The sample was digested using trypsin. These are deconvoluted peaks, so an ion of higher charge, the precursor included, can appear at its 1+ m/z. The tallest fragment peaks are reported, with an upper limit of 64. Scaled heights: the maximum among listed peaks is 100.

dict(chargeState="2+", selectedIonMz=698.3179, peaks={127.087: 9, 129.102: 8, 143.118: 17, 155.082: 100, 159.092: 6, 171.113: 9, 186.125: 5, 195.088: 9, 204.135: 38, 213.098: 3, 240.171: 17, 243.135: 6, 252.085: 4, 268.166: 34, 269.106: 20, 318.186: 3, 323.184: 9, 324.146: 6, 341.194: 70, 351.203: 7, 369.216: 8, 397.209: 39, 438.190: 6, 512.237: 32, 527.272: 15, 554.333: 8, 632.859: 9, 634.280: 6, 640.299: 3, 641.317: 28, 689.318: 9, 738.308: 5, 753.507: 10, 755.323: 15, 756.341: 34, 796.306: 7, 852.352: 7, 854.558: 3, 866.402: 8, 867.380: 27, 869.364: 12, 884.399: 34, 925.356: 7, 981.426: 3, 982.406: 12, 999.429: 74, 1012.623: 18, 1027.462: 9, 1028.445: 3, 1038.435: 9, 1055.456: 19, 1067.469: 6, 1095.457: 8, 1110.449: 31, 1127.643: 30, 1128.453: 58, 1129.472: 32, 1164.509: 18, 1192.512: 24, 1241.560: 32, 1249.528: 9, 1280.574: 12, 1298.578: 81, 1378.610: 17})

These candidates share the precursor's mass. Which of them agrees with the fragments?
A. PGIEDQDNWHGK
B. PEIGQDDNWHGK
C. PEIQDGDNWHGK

A
Matches (b and y ions) = 19 for A, 14 for B and 12 for C.

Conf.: 0.99
Ion assignments:
b2	155.082
y11	1298.578
y8	999.429
y3	341.194
b4	397.209
y2	204.135
y6	756.341
y7	884.399
b3	268.166
y10	1241.560
b5	512.237
y9-18	1110.449
y5	641.317
y7-17	867.380
b10	1192.512
b9	1055.456
a10	1164.509
int GI-28	143.118
a3	240.171
y4	527.272
b7	755.323
y11-18	1280.574
b8	869.364
y8-17	982.406
int HG	195.088
b11	1249.528
int GI	171.113
precursor-18(2+)	689.318
a2	127.087
y3-18	323.184
y1-18	129.102
y7-18	866.402
a4	369.216
int WH	324.146
int NWH	438.190
int IE	243.135
imm W	159.092
y2-18	186.125
b6	640.299
y8-18	981.426